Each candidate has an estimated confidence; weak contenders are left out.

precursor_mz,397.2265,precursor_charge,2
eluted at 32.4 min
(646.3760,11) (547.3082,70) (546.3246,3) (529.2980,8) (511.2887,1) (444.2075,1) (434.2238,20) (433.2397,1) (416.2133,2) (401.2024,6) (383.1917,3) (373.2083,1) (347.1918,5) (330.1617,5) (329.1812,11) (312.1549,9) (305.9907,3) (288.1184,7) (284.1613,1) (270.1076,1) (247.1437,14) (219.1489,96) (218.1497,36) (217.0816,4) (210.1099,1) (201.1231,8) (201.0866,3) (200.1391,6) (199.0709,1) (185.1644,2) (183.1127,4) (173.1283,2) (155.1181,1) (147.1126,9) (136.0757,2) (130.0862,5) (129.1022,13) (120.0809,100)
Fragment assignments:
| m/z | ion |
|---|---|
| 120.0809 | F immonium |
| 129.1022 | y1-H2O |
| 130.0862 | y1-NH3 |
| 147.1126 | y1 |
| 199.0709 | internal SQ(deam)-H2O |
| 200.1391 | y2-H2O |
| 201.0866 | internal Q(deam)A |
| 201.1231 | y2-NH3 |
| 217.0816 | internal SQ(deam) |
| 218.1497 | y2 |
| 219.1489 | a2 |
| 247.1437 | b2 |
| 270.1076 | internal SQ(deam)A-H2O |
| 288.1184 | internal SQ(deam)A |
| 329.1812 | y3-H2O |
| 330.1617 | y3-NH3 |
| 347.1918 | y3 |
| 401.2024 | internal LSQ(deam)A |
| 416.2133 | y4-H2O |
| 434.2238 | y4 |
| 529.2980 | y5-H2O |
| 547.3082 | y5 |
| 646.3760 | y6 |
Possible identities:
- FVLSQ(deam)AK	near certain
Elemental formula: C37H60N8O11 | Intensity explained: 92% | Bond coverage: 6 of 6 | Precursor neutral mass: 792.438 Da | Order not shown by the fragments: none

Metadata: Sample origin: Homo sapiens. For digestion, trypsin was used. Spectra were acquired by HCD fragmentation.